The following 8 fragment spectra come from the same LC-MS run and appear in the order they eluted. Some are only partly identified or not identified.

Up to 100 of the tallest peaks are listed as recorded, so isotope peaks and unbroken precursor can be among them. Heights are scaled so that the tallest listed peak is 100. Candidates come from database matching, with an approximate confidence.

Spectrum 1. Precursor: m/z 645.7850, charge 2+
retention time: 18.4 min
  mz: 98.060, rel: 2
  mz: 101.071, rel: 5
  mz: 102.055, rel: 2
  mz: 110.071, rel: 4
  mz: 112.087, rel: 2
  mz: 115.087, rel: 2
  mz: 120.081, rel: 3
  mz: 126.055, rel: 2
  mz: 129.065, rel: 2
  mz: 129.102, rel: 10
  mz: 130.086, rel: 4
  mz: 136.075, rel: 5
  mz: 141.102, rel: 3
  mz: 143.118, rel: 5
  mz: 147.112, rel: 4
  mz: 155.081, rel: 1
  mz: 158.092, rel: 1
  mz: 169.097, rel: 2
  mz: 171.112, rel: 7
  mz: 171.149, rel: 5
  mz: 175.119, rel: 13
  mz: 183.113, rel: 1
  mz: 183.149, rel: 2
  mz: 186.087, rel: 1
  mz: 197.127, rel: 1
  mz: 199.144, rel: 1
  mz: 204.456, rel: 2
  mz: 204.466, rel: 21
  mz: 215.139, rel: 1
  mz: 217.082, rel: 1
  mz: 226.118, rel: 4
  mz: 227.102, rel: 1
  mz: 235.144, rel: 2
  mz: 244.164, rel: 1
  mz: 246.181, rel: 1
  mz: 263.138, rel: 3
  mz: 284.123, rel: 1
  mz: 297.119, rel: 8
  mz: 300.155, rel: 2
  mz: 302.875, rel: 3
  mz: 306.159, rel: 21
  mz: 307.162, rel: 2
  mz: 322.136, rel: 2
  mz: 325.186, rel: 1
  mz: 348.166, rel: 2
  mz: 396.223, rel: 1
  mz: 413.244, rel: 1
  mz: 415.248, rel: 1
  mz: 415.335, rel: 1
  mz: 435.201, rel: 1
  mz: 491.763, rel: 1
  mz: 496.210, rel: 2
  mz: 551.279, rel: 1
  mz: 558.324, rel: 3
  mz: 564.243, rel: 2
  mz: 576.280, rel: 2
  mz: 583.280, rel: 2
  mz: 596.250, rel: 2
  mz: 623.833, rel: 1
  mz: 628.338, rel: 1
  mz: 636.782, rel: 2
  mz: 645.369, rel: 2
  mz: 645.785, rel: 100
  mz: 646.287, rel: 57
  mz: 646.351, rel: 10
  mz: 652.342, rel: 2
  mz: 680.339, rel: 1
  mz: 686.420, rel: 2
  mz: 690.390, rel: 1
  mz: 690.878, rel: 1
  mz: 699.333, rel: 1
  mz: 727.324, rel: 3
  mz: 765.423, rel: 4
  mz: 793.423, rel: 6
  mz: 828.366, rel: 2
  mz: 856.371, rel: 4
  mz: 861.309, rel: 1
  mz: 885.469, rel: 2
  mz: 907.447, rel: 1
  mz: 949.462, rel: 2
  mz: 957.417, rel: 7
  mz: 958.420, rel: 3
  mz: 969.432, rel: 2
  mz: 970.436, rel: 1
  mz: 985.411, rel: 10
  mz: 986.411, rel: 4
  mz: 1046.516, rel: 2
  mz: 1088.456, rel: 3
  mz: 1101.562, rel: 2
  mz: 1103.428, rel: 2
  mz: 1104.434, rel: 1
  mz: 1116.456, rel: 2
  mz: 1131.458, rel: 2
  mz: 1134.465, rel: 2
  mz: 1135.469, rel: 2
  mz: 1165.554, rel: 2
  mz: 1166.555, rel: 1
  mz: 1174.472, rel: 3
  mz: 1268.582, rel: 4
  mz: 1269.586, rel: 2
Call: VAELYEEEMR with a sodium ion in place of a proton (+21.982 Da) (unlocalised)
Confidence in the match: fairly high, 90%
Next best: n/a
Annotated peaks:
mz,ion
102.055,immonium E
112.087,immonium R-NH3
136.075,immonium Y
143.118,a2
158.092,y1-NH3
171.112,b2
175.119,y1
300.155,b3
306.159,y2
307.162,y2 iso1
435.201,y3
496.210,y7++
564.243,y4
596.250,y9++
636.782,precursor-H2O++
645.785,precursor++
646.287,precursor++ iso1
699.333,a6
727.324,b6
856.371,b7
861.309,y6-NH3
957.417,a8
958.420,a8 iso1
985.411,b8
986.411,b8 iso1
1088.456,a9
1103.428,y8-NH3
1104.434,y8-NH3 iso1
1116.456,b9
1174.472,y9-NH3

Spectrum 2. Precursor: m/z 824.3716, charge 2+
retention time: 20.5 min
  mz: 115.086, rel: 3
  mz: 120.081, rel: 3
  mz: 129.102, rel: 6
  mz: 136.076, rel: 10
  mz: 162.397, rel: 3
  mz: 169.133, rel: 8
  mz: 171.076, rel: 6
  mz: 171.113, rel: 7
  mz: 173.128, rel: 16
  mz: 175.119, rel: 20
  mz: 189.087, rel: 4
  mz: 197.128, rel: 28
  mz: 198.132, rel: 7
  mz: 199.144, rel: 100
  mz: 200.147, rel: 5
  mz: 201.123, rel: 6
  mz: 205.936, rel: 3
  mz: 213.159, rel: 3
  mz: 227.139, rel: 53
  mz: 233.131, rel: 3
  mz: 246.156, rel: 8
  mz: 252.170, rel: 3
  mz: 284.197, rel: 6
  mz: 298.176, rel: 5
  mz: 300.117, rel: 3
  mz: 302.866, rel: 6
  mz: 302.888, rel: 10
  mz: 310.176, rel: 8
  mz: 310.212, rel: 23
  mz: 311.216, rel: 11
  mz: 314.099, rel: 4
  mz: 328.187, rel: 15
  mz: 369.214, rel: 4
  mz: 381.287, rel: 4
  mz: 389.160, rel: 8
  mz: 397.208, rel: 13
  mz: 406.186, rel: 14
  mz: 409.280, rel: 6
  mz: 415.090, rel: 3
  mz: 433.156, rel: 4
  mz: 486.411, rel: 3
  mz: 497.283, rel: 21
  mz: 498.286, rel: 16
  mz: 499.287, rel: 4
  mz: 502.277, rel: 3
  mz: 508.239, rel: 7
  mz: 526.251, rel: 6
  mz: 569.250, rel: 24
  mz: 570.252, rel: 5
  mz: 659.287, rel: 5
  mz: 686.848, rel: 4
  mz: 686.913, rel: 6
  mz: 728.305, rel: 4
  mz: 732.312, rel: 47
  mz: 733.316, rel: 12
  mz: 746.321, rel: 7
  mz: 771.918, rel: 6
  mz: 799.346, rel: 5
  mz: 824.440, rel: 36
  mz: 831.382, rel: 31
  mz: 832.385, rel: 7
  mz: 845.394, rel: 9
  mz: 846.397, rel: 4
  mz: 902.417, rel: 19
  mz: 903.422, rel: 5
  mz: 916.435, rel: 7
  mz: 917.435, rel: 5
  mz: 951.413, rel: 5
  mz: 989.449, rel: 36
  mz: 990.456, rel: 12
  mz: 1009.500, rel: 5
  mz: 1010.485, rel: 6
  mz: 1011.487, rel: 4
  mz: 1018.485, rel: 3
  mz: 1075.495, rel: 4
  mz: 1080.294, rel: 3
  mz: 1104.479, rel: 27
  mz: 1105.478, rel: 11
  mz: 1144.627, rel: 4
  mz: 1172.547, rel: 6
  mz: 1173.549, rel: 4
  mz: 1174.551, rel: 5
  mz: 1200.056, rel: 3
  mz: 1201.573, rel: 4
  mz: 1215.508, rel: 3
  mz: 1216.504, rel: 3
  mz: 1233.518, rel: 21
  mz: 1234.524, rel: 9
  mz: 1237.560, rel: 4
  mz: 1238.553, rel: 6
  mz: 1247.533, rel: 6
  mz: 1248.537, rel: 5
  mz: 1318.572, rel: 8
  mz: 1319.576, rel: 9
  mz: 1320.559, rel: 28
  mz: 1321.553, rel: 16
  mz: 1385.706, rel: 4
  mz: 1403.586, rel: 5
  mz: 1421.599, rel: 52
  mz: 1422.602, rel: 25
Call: [+26.0157]-SLTSEDSAVYYC[+57.0215]AR
Confidence in the match: medium, 65%
Next best: n/a
Annotated peaks:
mz,ion
136.076,immonium Y
171.076,TS-H2O internal
171.113,AV internal
175.119,y1
189.087,TS internal
199.144,a2
200.147,a2 iso1
227.139,b2
246.156,y2
310.176,b3-H2O
328.187,b3
389.160,y3-NH3
397.208,b4-H2O
406.186,y3
433.156,TSED internal
526.251,b5-H2O
569.250,y4
570.252,y4 iso1
659.287,b6
728.305,b7-H2O
732.312,y5
733.316,y5 iso1
746.321,b7
799.346,b8-H2O
831.382,y6
832.385,y6 iso1
902.417,y7
903.422,y7 iso1
989.449,y8
990.456,y8 iso1
1104.479,y9
1105.478,y9 iso1
1215.508,y10-H2O
1216.504,y10-H2O iso1
1233.518,y10
1234.524,y10 iso1
1320.559,y11
1321.553,y11 iso1
1403.586,y12-H2O
1421.599,y12
1422.602,y12 iso1

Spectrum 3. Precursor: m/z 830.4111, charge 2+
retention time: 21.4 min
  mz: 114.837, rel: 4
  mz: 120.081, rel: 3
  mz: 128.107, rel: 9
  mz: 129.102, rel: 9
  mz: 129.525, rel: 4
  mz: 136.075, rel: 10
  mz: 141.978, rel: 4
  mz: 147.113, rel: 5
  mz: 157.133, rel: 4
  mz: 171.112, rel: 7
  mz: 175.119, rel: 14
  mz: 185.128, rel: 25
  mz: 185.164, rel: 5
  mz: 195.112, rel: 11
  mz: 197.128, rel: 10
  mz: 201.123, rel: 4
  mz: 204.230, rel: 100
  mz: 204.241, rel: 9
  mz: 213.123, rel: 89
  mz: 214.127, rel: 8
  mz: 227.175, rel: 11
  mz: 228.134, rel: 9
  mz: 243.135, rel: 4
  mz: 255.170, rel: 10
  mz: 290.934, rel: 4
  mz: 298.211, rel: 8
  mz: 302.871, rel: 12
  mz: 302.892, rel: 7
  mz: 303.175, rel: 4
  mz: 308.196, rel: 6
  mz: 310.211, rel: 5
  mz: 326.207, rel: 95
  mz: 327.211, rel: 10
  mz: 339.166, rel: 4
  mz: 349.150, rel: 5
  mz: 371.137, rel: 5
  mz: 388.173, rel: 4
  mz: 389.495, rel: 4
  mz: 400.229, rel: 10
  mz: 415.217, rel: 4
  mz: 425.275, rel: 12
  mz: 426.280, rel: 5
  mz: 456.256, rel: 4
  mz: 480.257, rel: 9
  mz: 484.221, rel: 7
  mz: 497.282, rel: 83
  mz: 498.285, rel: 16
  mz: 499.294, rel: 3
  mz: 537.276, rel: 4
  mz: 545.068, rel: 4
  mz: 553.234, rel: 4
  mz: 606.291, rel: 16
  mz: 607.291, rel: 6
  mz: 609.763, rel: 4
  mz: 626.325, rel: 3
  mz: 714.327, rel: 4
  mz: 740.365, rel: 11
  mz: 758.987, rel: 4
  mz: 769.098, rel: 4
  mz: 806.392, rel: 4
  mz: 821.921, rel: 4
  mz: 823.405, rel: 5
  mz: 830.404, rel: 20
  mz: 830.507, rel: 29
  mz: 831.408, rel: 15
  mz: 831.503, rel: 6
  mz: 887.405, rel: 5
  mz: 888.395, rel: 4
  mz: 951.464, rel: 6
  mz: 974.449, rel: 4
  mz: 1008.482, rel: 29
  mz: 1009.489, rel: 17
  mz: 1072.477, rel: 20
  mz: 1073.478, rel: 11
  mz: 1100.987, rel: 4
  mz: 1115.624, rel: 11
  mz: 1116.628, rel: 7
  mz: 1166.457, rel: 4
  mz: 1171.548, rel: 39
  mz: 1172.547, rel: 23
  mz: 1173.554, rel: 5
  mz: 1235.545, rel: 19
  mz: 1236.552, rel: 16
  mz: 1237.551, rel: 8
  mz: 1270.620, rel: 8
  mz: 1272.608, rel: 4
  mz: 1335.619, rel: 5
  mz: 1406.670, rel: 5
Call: [+42.0106]-VALVYGQM[+15.9949]NEPPGAR
Confidence in the match: fairly high, 85%
Next best: n/a
Modifications: acetylation on the N-terminus and oxidation on M8 | Elemental formula: C72H114N20O23S | Residues the ladder does not order: V1-A2, G6-Q7, G13-A14
Annotated peaks:
mz,ion
136.075,immonium Y
175.119,y1
185.128,a2
195.112,b2-H2O
213.123,b2
214.127,b2 iso1
298.211,a3
303.175,y3
308.196,b3-H2O
326.207,b3
327.211,b3 iso1
349.150,YGQ internal
400.229,y4
425.275,b4
426.280,b4 iso1
480.257,y5-NH3
497.282,y5
498.285,y5 iso1
609.763,y11-NH3++
626.325,y6
740.365,y7
823.405,y8-CH4SO
830.404,precursor++
887.405,y8
951.464,y9-CH4SO
1008.482,y10-CH4SO
1009.489,y10-CH4SO iso1
1072.477,y10
1073.478,y10 iso1
1171.548,y11-CH4SO
1172.547,y11-CH4SO iso1
1173.554,y11-CH4SO iso2
1235.545,y11
1236.552,y11 iso1
1237.551,y11 iso2
1270.620,y12-CH4SO

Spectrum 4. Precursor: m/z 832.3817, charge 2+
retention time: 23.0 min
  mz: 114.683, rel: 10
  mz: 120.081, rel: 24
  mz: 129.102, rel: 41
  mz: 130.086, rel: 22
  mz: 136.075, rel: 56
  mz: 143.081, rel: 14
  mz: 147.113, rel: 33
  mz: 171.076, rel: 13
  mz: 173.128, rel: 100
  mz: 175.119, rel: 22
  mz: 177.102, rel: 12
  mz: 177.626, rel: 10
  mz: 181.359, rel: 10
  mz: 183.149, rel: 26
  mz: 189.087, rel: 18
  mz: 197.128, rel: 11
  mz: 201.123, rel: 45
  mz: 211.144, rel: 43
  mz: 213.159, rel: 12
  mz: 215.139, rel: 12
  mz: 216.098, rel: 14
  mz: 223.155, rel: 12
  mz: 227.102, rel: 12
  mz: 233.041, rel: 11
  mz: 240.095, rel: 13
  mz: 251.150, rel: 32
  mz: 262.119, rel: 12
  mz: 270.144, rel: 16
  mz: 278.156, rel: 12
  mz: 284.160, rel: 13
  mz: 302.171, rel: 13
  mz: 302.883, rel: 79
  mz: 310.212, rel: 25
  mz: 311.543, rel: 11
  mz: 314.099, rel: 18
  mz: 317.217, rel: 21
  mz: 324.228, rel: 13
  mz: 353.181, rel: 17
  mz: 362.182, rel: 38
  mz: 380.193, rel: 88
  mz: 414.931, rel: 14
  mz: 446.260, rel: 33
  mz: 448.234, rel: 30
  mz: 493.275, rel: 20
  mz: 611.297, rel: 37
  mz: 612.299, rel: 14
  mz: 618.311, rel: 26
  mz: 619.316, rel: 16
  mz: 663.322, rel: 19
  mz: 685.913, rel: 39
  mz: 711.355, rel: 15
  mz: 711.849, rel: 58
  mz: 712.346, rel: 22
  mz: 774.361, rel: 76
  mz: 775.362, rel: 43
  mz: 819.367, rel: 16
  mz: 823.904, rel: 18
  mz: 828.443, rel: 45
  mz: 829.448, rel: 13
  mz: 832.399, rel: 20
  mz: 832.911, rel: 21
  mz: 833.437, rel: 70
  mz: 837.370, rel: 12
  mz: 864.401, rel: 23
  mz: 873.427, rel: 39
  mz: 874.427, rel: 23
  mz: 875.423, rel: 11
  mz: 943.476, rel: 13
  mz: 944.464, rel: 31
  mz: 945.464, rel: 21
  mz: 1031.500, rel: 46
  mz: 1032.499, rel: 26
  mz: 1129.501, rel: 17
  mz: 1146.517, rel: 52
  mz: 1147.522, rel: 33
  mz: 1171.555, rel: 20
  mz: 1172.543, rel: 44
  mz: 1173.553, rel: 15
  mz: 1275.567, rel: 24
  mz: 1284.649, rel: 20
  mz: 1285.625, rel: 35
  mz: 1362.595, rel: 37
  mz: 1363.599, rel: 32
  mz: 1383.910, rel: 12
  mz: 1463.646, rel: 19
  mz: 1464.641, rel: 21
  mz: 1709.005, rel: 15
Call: SLTSEDSAVYYC[+71.0371]VR
Confidence in the match: medium, 75%
Next best: n/a
Annotated peaks:
mz,ion
136.075,immonium Y
173.128,a2
175.119,y1
201.123,b2
284.160,b3-H2O
302.171,b3
448.234,y3
611.297,y4
612.299,y4 iso1
774.361,y5
775.362,y5 iso1
873.427,y6
874.427,y6 iso1
944.464,y7
945.464,y7 iso1
1031.500,y8
1032.499,y8 iso1
1129.501,y9-NH3
1146.517,y9
1147.522,y9 iso1
1275.567,y10
1362.595,y11
1363.599,y11 iso1
1463.646,y12
1464.641,y12 iso1

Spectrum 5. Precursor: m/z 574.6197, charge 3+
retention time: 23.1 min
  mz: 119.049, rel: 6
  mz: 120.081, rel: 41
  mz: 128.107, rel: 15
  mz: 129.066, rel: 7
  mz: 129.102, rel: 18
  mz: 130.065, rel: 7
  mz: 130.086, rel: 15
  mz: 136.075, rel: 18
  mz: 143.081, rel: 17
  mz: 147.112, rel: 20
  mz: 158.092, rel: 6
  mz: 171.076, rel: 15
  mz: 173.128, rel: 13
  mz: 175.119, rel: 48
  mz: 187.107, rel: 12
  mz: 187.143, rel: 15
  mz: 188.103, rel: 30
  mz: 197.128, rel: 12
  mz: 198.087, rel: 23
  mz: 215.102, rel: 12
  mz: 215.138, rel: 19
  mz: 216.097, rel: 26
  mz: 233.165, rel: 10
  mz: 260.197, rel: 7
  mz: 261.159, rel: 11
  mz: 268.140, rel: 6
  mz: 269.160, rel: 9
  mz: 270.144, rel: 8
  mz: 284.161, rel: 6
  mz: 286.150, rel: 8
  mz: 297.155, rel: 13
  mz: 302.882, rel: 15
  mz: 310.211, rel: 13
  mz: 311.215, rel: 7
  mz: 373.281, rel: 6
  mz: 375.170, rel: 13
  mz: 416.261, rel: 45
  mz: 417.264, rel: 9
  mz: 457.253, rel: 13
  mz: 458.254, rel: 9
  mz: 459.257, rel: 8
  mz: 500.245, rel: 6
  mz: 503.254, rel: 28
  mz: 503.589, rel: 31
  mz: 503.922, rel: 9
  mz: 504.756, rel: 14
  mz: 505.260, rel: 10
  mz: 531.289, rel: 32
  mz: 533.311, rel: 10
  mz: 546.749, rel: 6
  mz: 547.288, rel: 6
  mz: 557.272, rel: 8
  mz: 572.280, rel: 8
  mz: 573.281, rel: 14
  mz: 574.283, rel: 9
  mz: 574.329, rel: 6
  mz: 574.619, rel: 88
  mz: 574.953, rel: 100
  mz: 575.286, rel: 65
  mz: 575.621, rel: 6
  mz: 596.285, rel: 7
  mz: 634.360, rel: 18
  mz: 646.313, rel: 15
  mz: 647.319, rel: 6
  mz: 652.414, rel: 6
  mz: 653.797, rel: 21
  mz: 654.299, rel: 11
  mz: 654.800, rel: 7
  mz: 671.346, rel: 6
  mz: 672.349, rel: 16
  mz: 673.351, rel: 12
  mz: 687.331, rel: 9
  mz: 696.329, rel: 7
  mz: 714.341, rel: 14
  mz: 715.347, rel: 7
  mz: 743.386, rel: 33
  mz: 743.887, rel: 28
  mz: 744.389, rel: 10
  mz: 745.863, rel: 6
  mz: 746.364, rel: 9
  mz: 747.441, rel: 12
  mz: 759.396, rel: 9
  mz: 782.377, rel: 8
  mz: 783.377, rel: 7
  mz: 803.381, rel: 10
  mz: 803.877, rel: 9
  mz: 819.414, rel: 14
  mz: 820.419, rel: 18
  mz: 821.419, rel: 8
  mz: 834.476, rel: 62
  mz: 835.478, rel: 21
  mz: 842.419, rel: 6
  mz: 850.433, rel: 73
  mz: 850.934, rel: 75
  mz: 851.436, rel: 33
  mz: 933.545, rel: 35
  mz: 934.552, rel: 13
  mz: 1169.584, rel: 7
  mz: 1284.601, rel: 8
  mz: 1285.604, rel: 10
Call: VDVERDNLIDDLQR, carrying a sodium ion in place of a proton (+21.982 Da) at an undetermined site
Confidence in the match: fairly high, 90%
Next best: n/a
Annotated peaks:
mz,ion
158.092,y1-NH3
175.119,y1
286.150,y2-NH3
416.261,y3
417.264,y3 iso1
500.245,VERD internal
531.289,y4
574.619,precursor+++
574.953,precursor+++ iso1
575.286,precursor+++ iso2
575.621,precursor+++ iso3
596.285,b10++
646.313,y5
647.319,y5 iso1
653.797,b11++
654.299,b11++ iso1
654.800,b11++ iso2
743.386,y12++
743.887,y12++ iso1
744.389,y12++ iso2
759.396,y6
803.381,y13-NH3++
803.877,y13-NH3++ iso1

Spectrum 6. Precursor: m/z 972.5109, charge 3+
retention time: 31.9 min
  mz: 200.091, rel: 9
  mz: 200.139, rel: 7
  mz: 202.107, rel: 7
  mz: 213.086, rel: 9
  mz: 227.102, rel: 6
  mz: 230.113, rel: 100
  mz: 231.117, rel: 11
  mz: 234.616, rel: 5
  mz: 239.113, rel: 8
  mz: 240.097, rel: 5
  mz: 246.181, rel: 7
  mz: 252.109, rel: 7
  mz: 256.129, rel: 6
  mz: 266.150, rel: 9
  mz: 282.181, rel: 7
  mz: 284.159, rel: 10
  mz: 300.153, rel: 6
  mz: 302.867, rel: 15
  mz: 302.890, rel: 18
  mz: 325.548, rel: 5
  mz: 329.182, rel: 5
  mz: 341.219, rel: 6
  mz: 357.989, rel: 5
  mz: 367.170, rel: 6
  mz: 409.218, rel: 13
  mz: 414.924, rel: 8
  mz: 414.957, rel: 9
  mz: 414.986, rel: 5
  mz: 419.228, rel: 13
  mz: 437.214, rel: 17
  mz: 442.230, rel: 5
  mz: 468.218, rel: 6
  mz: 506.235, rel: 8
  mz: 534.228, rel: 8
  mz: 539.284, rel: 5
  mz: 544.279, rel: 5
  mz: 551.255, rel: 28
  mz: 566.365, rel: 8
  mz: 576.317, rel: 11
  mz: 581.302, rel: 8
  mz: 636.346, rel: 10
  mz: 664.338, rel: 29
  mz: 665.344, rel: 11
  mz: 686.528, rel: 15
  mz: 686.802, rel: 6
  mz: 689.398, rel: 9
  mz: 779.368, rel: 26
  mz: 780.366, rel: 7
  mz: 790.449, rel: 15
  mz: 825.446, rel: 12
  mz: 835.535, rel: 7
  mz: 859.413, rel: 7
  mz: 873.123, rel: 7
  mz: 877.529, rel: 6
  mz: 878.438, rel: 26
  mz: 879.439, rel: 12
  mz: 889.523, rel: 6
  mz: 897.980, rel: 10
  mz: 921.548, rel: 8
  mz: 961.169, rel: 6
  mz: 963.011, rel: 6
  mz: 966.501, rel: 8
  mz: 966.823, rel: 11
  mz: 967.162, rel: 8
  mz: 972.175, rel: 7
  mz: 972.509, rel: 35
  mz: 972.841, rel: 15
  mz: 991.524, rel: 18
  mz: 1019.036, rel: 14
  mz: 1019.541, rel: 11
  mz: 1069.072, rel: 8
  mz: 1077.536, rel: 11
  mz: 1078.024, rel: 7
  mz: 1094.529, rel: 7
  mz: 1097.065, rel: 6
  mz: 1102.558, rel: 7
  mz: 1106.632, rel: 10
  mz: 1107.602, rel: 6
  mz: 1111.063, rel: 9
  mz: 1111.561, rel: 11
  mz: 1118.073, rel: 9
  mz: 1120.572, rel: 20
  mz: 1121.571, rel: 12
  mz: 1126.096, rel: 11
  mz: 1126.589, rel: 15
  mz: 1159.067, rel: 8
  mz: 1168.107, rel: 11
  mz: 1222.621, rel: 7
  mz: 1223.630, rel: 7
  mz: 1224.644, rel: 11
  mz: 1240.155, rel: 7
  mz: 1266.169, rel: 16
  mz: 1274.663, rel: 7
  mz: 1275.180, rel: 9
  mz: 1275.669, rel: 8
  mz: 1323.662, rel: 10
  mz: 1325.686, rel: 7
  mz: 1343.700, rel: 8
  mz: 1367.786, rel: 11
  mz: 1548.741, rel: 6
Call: LGEHNIDVLEGGEQFIDASKIIRHPK
Confidence in the match: low, 40%
Next best: n/a
Annotated peaks:
mz,ion
300.153,b3
409.218,a4
437.214,b4
442.230,NIDV internal
534.228,b5-NH3
551.255,b5
636.346,a6
664.338,b6
665.344,b6 iso1
779.368,b7
780.366,b7 iso1
878.438,b8
879.439,b8 iso1
963.011,y17++
966.501,precursor-H2O+++
966.823,precursor-NH3+++
967.162,precursor-NH3+++ iso1
972.509,precursor+++
972.841,precursor+++ iso1
991.524,b9
1069.072,y19++
1102.558,b10-H2O
1118.073,y20-NH3++
1120.572,b10
1121.571,b10 iso1
1240.155,y22++

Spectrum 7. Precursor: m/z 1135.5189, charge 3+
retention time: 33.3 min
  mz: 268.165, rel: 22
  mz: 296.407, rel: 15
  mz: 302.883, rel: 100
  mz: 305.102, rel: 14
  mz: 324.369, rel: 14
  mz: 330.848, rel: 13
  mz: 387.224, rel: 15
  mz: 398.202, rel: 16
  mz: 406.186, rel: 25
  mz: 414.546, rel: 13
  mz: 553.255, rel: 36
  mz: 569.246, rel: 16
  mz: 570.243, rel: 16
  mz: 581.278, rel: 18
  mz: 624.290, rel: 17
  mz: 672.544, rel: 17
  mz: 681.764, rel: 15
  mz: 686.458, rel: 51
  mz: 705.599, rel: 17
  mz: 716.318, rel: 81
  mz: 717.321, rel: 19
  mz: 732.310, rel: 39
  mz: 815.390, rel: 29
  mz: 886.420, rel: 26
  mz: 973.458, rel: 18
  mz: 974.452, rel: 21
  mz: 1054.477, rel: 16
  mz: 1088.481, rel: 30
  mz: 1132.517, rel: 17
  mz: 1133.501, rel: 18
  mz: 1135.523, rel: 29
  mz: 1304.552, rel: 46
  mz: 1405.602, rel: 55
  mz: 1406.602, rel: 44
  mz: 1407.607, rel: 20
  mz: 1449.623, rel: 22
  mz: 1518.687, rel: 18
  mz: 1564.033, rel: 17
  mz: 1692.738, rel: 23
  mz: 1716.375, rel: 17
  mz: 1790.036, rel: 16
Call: ATLTADKSSSTAYM[+15.9949]QLSNLTSEDSAVYFC[+57.0215]AR
Confidence in the match: low, 55%
Next best: ATLTADKSSSTAYM[+15.9949]QLNSLTSEDSAVYFC[+57.0215]AR [very low, 35%]
Annotated peaks (top candidate):
mz,ion
268.165,b3-H2O
387.224,b4
406.186,y3
553.255,y4
716.318,y5
717.321,y5 iso1
815.390,y6
886.420,y7
973.458,y8
1054.477,y18++
1088.481,y9
1135.523,precursor+++
1304.552,y11
1405.602,y12
1406.602,y12 iso1
1407.607,y12 iso2
1518.687,y13

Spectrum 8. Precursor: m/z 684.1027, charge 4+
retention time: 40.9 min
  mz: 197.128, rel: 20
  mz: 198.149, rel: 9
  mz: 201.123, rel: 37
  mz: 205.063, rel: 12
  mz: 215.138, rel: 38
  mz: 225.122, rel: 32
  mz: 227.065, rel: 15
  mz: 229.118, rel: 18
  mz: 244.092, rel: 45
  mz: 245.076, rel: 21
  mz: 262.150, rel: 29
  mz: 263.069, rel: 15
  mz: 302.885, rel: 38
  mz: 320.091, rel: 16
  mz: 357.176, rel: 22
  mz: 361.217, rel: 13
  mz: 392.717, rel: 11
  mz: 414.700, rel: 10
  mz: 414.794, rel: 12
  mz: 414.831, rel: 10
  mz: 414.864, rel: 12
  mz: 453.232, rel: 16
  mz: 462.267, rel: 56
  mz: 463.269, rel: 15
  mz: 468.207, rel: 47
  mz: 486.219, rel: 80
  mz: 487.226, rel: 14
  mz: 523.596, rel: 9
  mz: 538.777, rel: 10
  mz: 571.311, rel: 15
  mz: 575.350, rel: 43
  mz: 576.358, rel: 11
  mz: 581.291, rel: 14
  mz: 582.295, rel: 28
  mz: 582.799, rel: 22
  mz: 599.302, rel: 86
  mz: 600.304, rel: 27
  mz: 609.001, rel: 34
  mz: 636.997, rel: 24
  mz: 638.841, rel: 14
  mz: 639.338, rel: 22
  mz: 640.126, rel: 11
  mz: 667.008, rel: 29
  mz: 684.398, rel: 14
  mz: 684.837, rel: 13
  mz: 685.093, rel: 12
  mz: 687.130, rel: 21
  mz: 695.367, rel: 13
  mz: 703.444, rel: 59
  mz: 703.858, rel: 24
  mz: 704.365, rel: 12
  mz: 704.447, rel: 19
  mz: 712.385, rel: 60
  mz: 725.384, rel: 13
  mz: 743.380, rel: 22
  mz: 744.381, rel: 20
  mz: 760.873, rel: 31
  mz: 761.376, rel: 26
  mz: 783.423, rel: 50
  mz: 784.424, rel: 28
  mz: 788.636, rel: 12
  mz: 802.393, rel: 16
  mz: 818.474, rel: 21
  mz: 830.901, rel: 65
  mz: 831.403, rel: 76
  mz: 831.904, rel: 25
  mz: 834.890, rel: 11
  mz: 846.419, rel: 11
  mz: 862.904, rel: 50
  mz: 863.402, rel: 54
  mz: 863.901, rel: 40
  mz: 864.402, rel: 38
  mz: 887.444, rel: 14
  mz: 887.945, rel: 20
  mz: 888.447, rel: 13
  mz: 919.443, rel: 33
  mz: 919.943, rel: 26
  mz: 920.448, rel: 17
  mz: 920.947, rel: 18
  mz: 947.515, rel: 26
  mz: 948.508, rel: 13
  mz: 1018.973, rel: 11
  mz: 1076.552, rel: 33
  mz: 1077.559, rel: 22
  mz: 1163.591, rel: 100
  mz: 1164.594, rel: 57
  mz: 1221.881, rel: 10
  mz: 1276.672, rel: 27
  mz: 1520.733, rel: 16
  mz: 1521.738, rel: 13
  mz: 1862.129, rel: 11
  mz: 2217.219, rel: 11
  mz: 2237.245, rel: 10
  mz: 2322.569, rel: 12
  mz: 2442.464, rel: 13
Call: no confident match

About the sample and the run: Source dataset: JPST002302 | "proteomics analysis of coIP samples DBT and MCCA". Source species: Mus musculus. Heart lysates in RIPA buffer immunoprecipitated with anti-DBT, anti-MCCA or IgG on protein G beads; tryptic peptides analysed label-free by nanoLC C18 on Q Exactive HF, positive ESI, data-dependent acquisition. The sample: genotype: wild type; treatment: IgG control pull-down. Cleaved with trypsin. Spectra were acquired by HCD fragmentation.